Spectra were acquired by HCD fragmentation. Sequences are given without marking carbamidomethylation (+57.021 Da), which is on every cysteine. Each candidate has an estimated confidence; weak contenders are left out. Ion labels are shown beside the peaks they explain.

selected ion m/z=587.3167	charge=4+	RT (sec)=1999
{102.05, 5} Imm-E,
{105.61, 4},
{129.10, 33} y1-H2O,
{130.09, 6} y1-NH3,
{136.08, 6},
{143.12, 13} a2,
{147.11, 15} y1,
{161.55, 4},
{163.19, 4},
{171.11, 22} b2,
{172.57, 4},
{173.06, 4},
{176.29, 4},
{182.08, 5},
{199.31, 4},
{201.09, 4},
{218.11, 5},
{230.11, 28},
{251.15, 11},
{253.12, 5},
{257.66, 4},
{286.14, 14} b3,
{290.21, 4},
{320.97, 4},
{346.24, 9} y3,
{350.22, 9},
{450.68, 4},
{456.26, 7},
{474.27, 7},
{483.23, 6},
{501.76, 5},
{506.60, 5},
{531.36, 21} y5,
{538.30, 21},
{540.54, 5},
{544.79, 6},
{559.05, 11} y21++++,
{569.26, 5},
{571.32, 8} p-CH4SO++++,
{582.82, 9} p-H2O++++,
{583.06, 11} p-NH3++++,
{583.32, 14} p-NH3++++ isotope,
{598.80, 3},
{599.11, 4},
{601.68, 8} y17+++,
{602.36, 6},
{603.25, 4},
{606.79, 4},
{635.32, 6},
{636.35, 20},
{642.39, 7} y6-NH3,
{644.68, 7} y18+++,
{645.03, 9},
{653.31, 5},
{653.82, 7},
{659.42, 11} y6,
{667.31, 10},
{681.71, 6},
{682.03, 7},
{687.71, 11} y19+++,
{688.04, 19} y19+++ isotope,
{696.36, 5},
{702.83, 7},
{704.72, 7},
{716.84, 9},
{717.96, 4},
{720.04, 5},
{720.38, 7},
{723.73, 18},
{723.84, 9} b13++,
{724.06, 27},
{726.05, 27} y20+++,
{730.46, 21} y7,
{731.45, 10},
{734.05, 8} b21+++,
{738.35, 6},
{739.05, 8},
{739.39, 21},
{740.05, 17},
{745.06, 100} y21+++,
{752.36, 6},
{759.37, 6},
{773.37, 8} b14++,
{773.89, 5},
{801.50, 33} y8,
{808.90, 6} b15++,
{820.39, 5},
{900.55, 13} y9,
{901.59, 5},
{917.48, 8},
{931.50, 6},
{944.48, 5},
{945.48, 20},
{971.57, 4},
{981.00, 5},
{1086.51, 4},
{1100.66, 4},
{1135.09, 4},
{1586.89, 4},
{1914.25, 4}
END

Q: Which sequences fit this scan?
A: LGDEETVRKAM(ox)EAVAAQGKAKK, near certain